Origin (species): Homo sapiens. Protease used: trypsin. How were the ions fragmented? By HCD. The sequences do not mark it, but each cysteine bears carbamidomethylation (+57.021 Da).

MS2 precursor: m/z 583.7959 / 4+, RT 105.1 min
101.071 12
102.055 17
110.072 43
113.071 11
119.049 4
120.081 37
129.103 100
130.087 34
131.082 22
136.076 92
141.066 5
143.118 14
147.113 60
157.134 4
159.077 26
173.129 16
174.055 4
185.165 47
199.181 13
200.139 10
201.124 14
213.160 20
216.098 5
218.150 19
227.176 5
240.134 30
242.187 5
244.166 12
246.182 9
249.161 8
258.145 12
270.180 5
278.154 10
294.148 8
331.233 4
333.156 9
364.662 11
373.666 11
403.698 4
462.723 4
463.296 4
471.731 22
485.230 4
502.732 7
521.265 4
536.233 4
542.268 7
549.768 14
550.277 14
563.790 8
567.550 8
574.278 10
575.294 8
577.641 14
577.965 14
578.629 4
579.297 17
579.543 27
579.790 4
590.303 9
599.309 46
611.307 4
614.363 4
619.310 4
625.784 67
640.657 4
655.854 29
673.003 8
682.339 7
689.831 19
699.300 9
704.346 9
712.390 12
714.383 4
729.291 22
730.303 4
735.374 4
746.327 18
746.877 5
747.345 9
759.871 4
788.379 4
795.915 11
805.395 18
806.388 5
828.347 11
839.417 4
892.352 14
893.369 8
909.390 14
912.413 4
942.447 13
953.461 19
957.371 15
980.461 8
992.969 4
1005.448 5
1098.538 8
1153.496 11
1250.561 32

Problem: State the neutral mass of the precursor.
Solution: 2331.154 Da = 4 × (m/z − 1.00728).

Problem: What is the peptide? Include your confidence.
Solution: {"QARAM[Oxidation]GDYLIVGVHTDEEIAK": "99%"}

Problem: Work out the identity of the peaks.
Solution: 101.07 = a1, 102.06 = imm E, 110.07 = imm H, 129.10 = y1-18, 130.09 = y1-17, 136.08 = imm Y, 147.11 = y1, 185.17 = internal IV-28, 199.18 = internal LI-28, 200.14 = y2-18, 201.12 = y2-17, 213.16 = internal IV, 218.15 = y2, 227.18 = internal LI, 270.18 = internal IVG, 331.23 = y3, 364.66 = b7-18(2+), 373.67 = b7(2+), 462.72 = y8-18(2+), 471.73 = y8(2+), 502.73 = b9-18(2+), 521.27 = y9(2+), 549.77 = y10(2+), 574.28 = b5, 579.30 = prec-18(4+), 579.54 = prec-17(4+), 579.79 = prec-17(4+) iso1, 590.30 = y11-18(2+), 599.31 = y11(2+), 655.85 = y12(2+), 704.35 = y6, 712.39 = y13(2+), 729.29 = b7-17, 735.37 = y20(3+), 746.33 = b7, 788.38 = y7-17, 805.40 = y7, 892.35 = b8-17, 909.39 = b8, 942.45 = y8, 953.46 = y17(2+), 980.46 = y18-17(2+), 992.97 = b18-17(2+), 1005.45 = b9-17, 1098.54 = y10

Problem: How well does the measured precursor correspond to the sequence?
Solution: Theoretical m/z 583.7955; mass error +0.7 ppm.